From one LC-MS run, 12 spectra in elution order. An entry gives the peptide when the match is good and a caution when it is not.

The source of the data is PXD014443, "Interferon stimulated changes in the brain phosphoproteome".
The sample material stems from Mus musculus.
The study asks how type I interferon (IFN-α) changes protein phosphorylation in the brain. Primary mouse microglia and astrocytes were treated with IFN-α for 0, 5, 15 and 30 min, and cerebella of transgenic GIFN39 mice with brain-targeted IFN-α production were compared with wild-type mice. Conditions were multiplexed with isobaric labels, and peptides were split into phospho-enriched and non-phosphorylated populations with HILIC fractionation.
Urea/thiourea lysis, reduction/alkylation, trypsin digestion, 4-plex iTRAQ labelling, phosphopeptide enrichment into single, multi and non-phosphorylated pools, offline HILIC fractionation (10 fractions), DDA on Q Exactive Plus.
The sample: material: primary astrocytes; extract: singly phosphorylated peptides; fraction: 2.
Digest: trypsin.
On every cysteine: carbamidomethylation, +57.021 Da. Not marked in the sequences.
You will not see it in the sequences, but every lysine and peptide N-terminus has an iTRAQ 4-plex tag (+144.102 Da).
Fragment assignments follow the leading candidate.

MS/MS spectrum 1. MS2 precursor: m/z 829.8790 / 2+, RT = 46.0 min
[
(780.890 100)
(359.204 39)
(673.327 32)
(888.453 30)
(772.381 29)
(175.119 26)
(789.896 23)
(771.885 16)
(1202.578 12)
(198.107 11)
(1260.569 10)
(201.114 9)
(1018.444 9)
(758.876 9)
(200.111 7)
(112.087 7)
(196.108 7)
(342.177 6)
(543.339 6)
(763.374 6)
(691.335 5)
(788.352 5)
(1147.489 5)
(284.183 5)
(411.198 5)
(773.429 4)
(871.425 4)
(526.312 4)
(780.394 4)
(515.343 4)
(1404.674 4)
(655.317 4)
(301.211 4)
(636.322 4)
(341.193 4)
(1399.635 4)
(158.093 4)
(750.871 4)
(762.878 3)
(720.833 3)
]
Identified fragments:
| m/z | ion |
|---|---|
| 175.119 | y1 +R |
| 359.204 | y3 +PS |
| 301.211 | b1 +R |
| 543.339 | b3 +LE |
| 773.429 | b5 +TE |
| 888.453 | b6 +D |
| 158.093 | y1-17 |
| 341.193 | y3-18 |
| 342.177 | y3-17 |
| 673.327 | y7-98 |
| 788.352 | y8-98 |
| 1018.444 | y10-98 |
| 1147.489 | y11-98 |
| 1260.569 | y12-98 |
| 526.312 | b3-17 |
| 871.425 | b6-17 |
| 1202.578 | b10-98 |
| 515.343 | a3 |
| 780.890 | prec-98^2 |
| 112.087 | immonium R-17 |
Peptide: RLETEDTSGS(+79.97)PSR, 0.90

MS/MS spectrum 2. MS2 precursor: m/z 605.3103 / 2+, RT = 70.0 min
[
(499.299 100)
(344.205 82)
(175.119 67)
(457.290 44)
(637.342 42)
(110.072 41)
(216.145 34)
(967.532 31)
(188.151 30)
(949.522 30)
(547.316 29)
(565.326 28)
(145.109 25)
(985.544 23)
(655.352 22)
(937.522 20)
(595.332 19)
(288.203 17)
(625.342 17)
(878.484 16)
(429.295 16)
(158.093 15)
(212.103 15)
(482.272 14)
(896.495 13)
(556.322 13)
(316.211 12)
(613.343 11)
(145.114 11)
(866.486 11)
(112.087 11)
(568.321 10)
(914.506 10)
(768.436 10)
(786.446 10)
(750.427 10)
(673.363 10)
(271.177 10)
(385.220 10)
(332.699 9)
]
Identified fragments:
| m/z | ion |
|---|---|
| 175.119 | y1 +R |
| 288.203 | y2 +L |
| 499.299 | y4 +PN |
| 216.145 | b1 +A |
| 344.205 | b2 +Q |
| 457.290 | b3 +I |
| 158.093 | y1-17 |
| 271.177 | y2-17 |
| 385.220 | y3-17 |
| 482.272 | y4-17 |
| 568.321 | y5-98 |
| 655.352 | y6-98 |
| 768.436 | y7-98 |
| 896.495 | y8-98 |
| 613.343 | b5-98 |
| 937.522 | b8-98 |
| 188.151 | a1 |
| 316.211 | a2 |
| 429.295 | a3 |
| 556.322 | prec-98^2 |
| 212.103 | PN internal |
| 112.087 | immonium R-17 |
| 145.109 | intact tag |
Peptide: AQISS(+79.97)PNLR, 0.98

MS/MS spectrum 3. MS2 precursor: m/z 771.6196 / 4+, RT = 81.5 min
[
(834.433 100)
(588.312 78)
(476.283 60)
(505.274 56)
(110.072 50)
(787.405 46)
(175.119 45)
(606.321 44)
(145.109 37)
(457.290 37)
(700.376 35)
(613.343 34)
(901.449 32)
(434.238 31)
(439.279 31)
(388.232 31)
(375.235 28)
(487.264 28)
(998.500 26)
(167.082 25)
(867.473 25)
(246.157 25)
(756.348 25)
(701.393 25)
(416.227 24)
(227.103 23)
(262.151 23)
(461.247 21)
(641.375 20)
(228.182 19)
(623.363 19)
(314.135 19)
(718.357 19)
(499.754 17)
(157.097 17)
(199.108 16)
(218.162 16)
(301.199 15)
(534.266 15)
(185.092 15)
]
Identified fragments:
| m/z | ion |
|---|---|
| 175.119 | y1 +R |
| 262.151 | y2 +S |
| 375.235 | y3 +L |
| 476.283 | y4 +T |
| 613.343 | y5 +H |
| 700.376 | y6 +S |
| 787.405 | y7 +S |
| 901.449 | y8 +N |
| 998.500 | y9 +P |
| 499.754 | y9^2 |
| 246.157 | b1 +T |
| 434.238 | b3 +ST |
| 505.274 | b4 +A |
| 606.321 | b5 +T |
| 834.433 | b7 +ID |
| 534.266 | y10-98^2 |
| 756.348 | y14-98^2 |
| 416.227 | b3-18 |
| 487.264 | b4-18 |
| 588.312 | b5-18 |
| 701.393 | b6-18 |
| 218.162 | a1 |
| 157.097 | PS-28 internal |
| 167.082 | PS-18 internal |
| 185.092 | PS internal |
| 199.108 | PE-28 internal |
| 227.103 | PE internal |
| 314.135 | SPE internal |
| 439.279 | PSK-18 internal |
| 457.290 | PSK internal |
| 641.375 | PSKPS internal |
| 110.072 | immonium H |
| 145.109 | intact tag |
Peptide: TSTATIDPSKPSPESMS(+79.97)PNSSHTLSR, 0.95

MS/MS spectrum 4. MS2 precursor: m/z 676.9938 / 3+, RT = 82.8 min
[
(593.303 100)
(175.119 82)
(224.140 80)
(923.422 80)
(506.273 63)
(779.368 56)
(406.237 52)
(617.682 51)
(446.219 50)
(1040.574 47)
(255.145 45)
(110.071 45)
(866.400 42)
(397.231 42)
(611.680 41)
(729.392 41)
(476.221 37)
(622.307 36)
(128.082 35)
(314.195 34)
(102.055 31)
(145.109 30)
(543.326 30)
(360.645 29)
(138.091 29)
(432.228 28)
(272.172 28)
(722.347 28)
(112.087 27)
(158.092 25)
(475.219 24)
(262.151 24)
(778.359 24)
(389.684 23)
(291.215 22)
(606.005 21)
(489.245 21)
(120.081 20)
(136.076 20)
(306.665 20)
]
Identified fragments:
| m/z | ion |
|---|---|
| 175.119 | y1 +R |
| 272.172 | y2 +P |
| 543.326 | y5 +SLA |
| 729.392 | y7 +GE |
| 1040.574 | y10 +PTL |
| 158.092 | y1-17 |
| 255.145 | y2-17 |
| 314.195 | b4-98^2 |
| 446.219 | b6-98^2 |
| 102.055 | immonium E |
| 112.087 | immonium R-17 |
| 145.109 | intact tag |
Peptide: RTRS(+79.97)PS(+79.97)PTLGESLAPR, 0.75; else RT(+79.97)RSPS(+79.97)PTLGESLAPR, 0.10
These differ only in where the modification sits.

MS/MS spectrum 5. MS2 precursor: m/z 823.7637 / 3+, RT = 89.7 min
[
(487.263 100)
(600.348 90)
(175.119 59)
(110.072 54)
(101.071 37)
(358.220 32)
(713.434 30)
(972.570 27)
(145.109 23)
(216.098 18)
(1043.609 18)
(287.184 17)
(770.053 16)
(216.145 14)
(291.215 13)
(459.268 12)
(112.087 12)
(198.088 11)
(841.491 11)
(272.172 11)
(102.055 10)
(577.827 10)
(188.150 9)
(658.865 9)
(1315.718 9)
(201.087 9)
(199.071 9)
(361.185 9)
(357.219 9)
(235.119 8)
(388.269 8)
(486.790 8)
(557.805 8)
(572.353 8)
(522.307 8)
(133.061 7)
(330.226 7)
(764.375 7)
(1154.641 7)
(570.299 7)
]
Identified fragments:
| m/z | ion |
|---|---|
| 175.119 | y1 +R |
| 216.145 | b1 +A |
| 287.184 | b2 +A |
| 358.220 | b3 +A |
| 487.263 | b4 +E |
| 600.348 | b5 +L |
| 713.434 | b6 +L |
| 841.491 | b7 +Q |
| 972.570 | y8-98 |
| 486.790 | y8-98^2 |
| 1043.609 | y9-98 |
| 522.307 | y9-98^2 |
| 1315.718 | y12-98 |
| 188.150 | a1 |
| 330.226 | a3 |
| 459.268 | a4 |
| 572.353 | a5 |
| 198.088 | QS-18 internal |
| 201.087 | AE internal |
| 216.098 | QS internal |
| 101.071 | immonium Q |
| 102.055 | immonium E |
| 112.087 | immonium R-17 |
| 145.109 | intact tag |
Peptide: AAAELLQSQGSQAGGS(+79.97)QTLKR, 0.55; else AAAELLQSQGSQAGGSQT(+79.97)LKR, 0.45
These differ only in where the modification sits.

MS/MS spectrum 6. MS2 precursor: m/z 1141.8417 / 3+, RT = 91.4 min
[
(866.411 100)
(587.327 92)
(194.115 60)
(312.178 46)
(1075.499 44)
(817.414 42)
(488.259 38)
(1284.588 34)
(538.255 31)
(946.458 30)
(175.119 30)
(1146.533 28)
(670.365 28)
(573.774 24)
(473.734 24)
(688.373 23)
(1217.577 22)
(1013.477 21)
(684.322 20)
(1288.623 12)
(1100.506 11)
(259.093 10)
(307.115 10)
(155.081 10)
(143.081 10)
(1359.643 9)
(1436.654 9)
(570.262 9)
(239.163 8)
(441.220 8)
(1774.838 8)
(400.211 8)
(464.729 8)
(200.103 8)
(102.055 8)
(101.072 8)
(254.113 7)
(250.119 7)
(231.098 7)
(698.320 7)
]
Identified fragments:
| m/z | ion |
|---|---|
| 175.119 | y1 +R |
| 312.178 | y2 +H |
| 441.220 | y3 +E |
| 570.262 | y4 +E |
| 698.320 | y5 +Q |
| 866.411 | y7 +PA |
| 1013.477 | y8 +F |
| 1100.506 | y9 +S |
| 1284.588 | y11 +PS |
| 488.259 | b3 +QSQ |
| 587.327 | b4 +V |
| 688.373 | b5 +T |
| 817.414 | b6 +E |
| 946.458 | b7 +E |
| 1075.499 | b8 +E |
| 1146.533 | b9 +A |
| 1217.577 | b10 +A |
| 1288.623 | b11 +A |
| 1359.643 | b12 +A |
| 684.322 | y12-98^2 |
| 670.365 | b5-18 |
| 143.081 | AA internal |
| 155.081 | GP internal |
| 200.103 | AQ internal |
| 231.098 | TE internal |
| 259.093 | EE internal |
| 101.072 | immonium Q |
| 102.055 | immonium E |
Peptide: QSQVTEEEAAAAQTEGPST(+79.97)PSSFPAQEEHR, 0.85; else QSQVTEEEAAAAQTEGPS(+79.97)TPSSFPAQEEHR, 0.05
These differ only in where the modification sits.

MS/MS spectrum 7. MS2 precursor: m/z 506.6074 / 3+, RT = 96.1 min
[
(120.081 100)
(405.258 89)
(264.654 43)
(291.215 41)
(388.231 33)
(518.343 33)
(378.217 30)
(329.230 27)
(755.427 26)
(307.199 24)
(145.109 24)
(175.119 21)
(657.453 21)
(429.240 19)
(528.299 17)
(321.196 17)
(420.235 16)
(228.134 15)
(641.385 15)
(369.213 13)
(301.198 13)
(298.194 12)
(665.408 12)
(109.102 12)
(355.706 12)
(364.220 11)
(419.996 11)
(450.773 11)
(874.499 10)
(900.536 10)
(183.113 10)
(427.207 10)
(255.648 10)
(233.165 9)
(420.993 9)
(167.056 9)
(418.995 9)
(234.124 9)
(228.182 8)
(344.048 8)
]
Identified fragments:
| m/z | ion |
|---|---|
| 291.215 | y1 +K |
| 405.258 | y2 +N |
| 518.343 | y3 +L |
| 665.408 | y4 +F |
| 427.207 | b6^2 |
| 388.231 | y2-17 |
| 528.299 | b4-98 |
| 264.654 | b4-98^2 |
| 641.385 | b5-98 |
| 321.196 | b5-98^2 |
| 755.427 | b6-98 |
| 378.217 | b6-98^2 |
| 228.134 | LN internal |
| 120.081 | immonium F |
| 145.109 | intact tag |
Peptide: RASS(+79.97)LNFLNK, 0.85; else RAS(+79.97)SLNFLNK, 0.15
These differ only in where the modification sits.

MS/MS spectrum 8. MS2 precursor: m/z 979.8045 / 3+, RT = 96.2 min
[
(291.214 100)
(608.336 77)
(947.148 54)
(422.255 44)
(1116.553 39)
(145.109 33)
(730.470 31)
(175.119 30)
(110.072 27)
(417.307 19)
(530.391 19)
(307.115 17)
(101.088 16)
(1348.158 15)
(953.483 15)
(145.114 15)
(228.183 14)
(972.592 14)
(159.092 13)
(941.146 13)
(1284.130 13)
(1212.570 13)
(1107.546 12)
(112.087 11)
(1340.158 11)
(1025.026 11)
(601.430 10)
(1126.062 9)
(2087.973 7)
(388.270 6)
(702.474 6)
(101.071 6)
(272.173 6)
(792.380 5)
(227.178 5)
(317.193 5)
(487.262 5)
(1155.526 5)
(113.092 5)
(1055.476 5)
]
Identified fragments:
| m/z | ion |
|---|---|
| 291.214 | y1 +K |
| 422.255 | y2 +M |
| 608.336 | y3 +W |
| 417.307 | b1 +K |
| 530.391 | b2 +I |
| 601.430 | b3 +A |
| 730.470 | b4 +E |
| 972.592 | b6 +LE |
| 792.380 | y5-98 |
| 1055.476 | y17-98^2 |
| 1155.526 | y19-98^2 |
| 1116.553 | b18-98^2 |
| 702.474 | a4 |
| 947.148 | prec-98^3 |
| 101.071 | immonium Q |
| 112.087 | immonium R-17 |
| 159.092 | immonium W |
| 145.109 | intact tag |
Peptide: KIAELEEERSQGSTSNS(+79.97)DWMK, 0.45; else KIAELEEERSQGSTS(+79.97)NSDWMK, 0.10; else KIAELEEERSQGS(+79.97)TSNSDWMK, 0.10; else KIAELEEERS(+79.97)QGSTSNSDWMK, 0.10
These differ only in where the modification sits.

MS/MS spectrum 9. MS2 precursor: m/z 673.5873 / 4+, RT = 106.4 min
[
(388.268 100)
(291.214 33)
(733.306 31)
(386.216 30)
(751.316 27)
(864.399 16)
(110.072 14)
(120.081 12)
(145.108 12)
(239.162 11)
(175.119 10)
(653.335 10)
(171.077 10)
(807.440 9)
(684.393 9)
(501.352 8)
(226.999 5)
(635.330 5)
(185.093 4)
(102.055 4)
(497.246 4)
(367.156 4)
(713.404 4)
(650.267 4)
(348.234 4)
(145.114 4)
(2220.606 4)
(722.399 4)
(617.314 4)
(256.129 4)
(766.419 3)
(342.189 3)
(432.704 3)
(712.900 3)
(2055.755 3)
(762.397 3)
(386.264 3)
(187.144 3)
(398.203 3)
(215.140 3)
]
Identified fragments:
| m/z | ion |
|---|---|
| 291.214 | y1 +K |
| 388.268 | y2 +P |
| 501.352 | y3 +L |
| 684.393 | y12-18^2 |
| 712.900 | y13-18^2 |
| 713.404 | y13-17^2 |
| 807.440 | y15-17^2 |
| 386.216 | b3-98 |
| 650.267 | b5-98 |
| 751.316 | b6-98 |
| 864.399 | b7-98 |
| 185.093 | PS internal |
| 187.144 | TL-28 internal |
| 215.140 | TL internal |
| 256.129 | TGP internal |
| 145.108 | intact tag |
Peptide: ATS(+79.97)PS(+79.97)TLVSTGPSSRSPATTLPK, 0.30; else ATS(+79.97)PSTLVSTGPSSRS(+79.97)PATTLPK, 0.20; else ATS(+79.97)PST(+79.97)LVSTGPSSRSPATTLPK, 0.10; else ATS(+79.97)PSTLVSTGPS(+79.97)SRSPATTLPK, 0.05
These differ only in where the modification sits.

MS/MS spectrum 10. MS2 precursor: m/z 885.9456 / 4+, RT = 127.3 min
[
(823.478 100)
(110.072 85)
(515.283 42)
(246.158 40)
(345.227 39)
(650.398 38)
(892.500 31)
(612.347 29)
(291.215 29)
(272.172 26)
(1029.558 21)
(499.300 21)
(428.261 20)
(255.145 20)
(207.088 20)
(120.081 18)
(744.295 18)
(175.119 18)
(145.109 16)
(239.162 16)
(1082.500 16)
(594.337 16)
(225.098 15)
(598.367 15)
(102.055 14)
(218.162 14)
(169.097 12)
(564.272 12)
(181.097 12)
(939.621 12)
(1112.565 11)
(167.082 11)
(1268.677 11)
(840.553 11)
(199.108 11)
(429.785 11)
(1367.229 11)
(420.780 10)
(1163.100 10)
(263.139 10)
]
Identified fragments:
| m/z | ion |
|---|---|
| 175.119 | y1 +R |
| 272.172 | y2 +P |
| 428.261 | y4 +GV |
| 499.300 | y5 +A |
| 598.367 | y6 +V |
| 823.478 | y8 +PQ |
| 564.272 | y10^2 +HS(+79.97) |
| 246.158 | b1 +T |
| 345.227 | b2 +V |
| 255.145 | y2-17 |
| 892.500 | y9-98 |
| 1029.558 | y10-98 |
| 515.283 | y10-98^2 |
| 1112.565 | y21-98^2 |
| 1367.229 | y26-98^2 |
| 612.347 | b5-98 |
| 218.162 | a1 |
| 181.097 | PT-18 internal |
| 199.108 | PT internal |
| 102.055 | immonium E |
| 110.072 | immonium H |
| 120.081 | immonium F |
| 145.109 | intact tag |
Peptide: TVPST(+79.97)PTLVVPHRTDGFAEAIHS(+79.97)PQVAGVPR, 0.65; else TVPS(+79.97)TPTLVVPHRTDGFAEAIHS(+79.97)PQVAGVPR, 0.25
These differ only in where the modification sits.

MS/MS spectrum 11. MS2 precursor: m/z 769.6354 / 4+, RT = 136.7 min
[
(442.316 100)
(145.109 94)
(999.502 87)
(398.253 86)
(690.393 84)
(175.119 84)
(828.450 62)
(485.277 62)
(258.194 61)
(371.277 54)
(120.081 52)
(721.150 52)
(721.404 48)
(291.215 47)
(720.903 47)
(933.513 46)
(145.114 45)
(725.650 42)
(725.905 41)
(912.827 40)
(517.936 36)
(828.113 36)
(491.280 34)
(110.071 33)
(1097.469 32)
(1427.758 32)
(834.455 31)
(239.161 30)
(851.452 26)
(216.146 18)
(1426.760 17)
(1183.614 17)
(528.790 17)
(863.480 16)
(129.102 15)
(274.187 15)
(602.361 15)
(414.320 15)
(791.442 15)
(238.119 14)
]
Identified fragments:
| m/z | ion |
|---|---|
| 175.119 | y1 +R |
| 690.393 | y6 |
| 791.442 | y7 +T |
| 933.513 | y9 +AA |
| 1426.760 | y14 |
| 216.146 | b1 +A |
| 398.253 | b3-98 |
| 120.081 | immonium F |
| 145.109 | intact tag |
Peptide: ALS(+79.97)PAAPRPSRGPS(+79.97)PGPELAATPASIFR, 0.75; else ALS(+79.97)PAAPRPS(+79.97)RGPSPGPELAATPASIFR, 0.15
These differ only in where the modification sits.

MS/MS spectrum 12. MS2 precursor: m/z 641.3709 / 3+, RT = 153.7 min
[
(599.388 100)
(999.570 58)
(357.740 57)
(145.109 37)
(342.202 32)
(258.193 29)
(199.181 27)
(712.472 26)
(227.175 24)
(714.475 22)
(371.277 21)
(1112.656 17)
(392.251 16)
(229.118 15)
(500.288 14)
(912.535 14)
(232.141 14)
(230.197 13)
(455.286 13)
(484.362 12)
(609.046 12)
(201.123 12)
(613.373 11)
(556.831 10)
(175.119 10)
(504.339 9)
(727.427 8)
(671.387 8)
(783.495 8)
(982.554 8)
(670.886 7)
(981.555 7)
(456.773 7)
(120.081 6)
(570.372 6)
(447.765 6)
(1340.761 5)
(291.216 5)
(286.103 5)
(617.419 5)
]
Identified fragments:
| m/z | ion |
|---|---|
| 175.119 | y1 +R |
| 232.141 | y2 +G |
| 504.339 | y3 +K |
| 617.419 | y4 +I |
| 714.475 | y5 +P |
| 357.740 | y5^2 |
| 258.193 | b1 +I |
| 371.277 | b2 +I |
| 484.362 | b3 +L |
| 599.388 | b4 +D |
| 712.472 | b5 +L |
| 783.495 | y6-98 |
| 392.251 | y6-98^2 |
| 912.535 | y7-98 |
| 456.773 | y7-98^2 |
| 999.570 | y8-98 |
| 500.288 | y8-98^2 |
| 1112.656 | y9-98 |
| 556.831 | y9-98^2 |
| 613.373 | y10-98^2 |
| 1340.761 | y11-98 |
| 670.886 | y11-98^2 |
| 727.427 | y12-98^2 |
| 230.197 | a1 |
| 199.181 | IL-28 internal |
| 201.123 | IS internal |
| 227.175 | IL internal |
| 229.118 | LD internal |
| 342.202 | ILD internal |
| 455.286 | ILDL internal |
| 145.109 | intact tag |
| 671.387 | y11-98^2+i |
Peptide: IILDLISES(+79.97)PIKGR, 0.99